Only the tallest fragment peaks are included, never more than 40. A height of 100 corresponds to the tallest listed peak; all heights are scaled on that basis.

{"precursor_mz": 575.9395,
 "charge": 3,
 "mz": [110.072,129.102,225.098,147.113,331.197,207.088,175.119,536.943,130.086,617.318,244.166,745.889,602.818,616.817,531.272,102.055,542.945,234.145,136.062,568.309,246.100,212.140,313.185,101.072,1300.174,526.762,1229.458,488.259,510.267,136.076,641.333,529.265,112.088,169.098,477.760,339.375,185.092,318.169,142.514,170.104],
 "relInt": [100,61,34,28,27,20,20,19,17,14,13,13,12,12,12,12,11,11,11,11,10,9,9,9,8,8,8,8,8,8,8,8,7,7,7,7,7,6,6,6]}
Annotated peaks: no ion series assigned
Rank 1: no confident match
Precursor neutral mass: 1724.797 Da

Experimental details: Species of origin: Homo sapiens. Acquired on Q Exactive HF.